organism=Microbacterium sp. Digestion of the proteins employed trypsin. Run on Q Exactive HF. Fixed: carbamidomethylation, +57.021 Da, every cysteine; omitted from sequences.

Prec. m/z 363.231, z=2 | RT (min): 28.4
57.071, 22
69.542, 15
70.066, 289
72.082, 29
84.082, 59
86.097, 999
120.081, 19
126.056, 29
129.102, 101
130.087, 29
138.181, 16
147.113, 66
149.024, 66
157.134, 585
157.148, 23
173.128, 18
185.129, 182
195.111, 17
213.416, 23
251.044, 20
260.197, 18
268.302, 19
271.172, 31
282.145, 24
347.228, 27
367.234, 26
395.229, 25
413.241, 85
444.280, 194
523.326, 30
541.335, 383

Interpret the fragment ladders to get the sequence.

At charge 2+, a precursor m/z of 363.231 gives a neutral mass of 724.447 Da.

Reading from the C-terminal end, the y series starts at water plus a proton (19.018):
y1 147.113: +128.095 = K
y2 260.197: +113.084 = L/I
y3 347.228: +87.031 = S
y4 444.280: +97.052 = P
y5 541.335: +97.055 = P
MH+ exceeds the last y ion by 184.12, corresponding to a mass that would fit A + L/I

Sequence with mass gaps: {184.12}PPSLK. L is written for L/I.

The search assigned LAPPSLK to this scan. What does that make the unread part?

- LA: calculated 184.121, observed 184.12
The whole peptide comes to 724.448 Da, against 724.447 measured.

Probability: 99%
Marked peaks:
| m/z | ion |
|---|---|
| 147.113 | y1 |
| 260.197 | y2 |
| 347.228 | y3 |
| 444.280 | y4 |
| 541.335 | y5 |
| 271.172 | y5++ |
| 185.129 | b2 |
| 129.102 | y1-H2O |
| 130.087 | y1-NH3 |
| 523.326 | y5-H2O |
| 157.134 | a2 |
| 282.145 | internal PPS |
| 395.229 | internal PPSL |
| 70.066 | imm. P |
| 84.082 | imm. K-NH3 |
| 86.097 | imm. L/I |